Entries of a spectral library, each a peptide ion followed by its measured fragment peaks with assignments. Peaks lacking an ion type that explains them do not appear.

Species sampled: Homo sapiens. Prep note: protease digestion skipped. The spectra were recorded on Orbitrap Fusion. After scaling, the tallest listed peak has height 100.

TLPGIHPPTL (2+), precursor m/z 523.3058
86.096	12	imm L/I
110.071	5	imm H
132.102	4	y1
155.082	1	PG internal
187.144	21	a2
197.129	1	b2-H2O
199.108	1	PT internal
215.139	9	b2
233.150	1	y2
330.203	3	y3
405.225	7	PGIH internal
427.256	18	y4
502.279	2	PGIHP internal
734.420	3	y7
831.474	100	y8
1045.602	35	p
Probability correct: 0.99

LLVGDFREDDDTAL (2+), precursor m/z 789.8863
120.080	3	imm F
199.180	6	a2
203.139	2	y2
227.175	6	b2
724.337	2	b13²⁺
1081.485	3	y9
1160.568	2	b10
1253.531	4	y11
1352.593	6	y12
1376.634	4	b12
1578.764	100	p
Probability correct: 0.99

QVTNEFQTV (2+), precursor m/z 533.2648
84.045	57	imm E-H2O
101.071	31	a1
102.055	26	imm E
118.087	49	y1
120.081	84	imm F
200.141	17	a2
201.125	15	y2-H2O
219.135	88	y2
312.158	19	b3-NH3
329.184	14	b3
345.143	23	TNE internal
554.261	24	b5-H2O
555.248	25	b5-NH3
572.274	56	b5
701.332	13	b6-H2O
719.341	17	b6
829.391	18	b7-H2O
830.378	31	b7-NH3
847.401	100	b7
930.439	11	b8-H2O
948.451	70	b8
Probability correct: 0.99

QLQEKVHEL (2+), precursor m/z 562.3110
84.045	2	imm E-H2O
86.097	2	imm L/I
101.071	2	a1
110.072	3	imm H
214.157	2	a2
224.141	1	b2-H2O
242.152	1	b2
243.136	2	y2-H2O
353.185	1	b3-NH3
398.207	3	y3
423.732	1	b7-NH3²⁺
496.766	1	b8²⁺
846.454	1	b7-NH3
865.450	1	y7-NH3
882.477	2	y7
1123.621	100	p
Probability correct: 0.99

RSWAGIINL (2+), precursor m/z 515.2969
86.096	76	imm L/I
87.055	6	imm N
132.102	9	y1
228.135	9	y2-H2O
229.119	15	y2-NH3
246.145	28	y2
342.203	4	y3-NH3
359.229	10	y3
430.220	2	b3
473.263	2	a4
501.257	6	b4
530.285	6	a5
541.253	4	b5-NH3
558.279	39	b5
643.368	49	a6
671.364	100	b6
756.452	35	a7
784.447	92	b7
870.496	2	a8
898.490	41	b8
1029.587	34	p
Probability correct: 0.99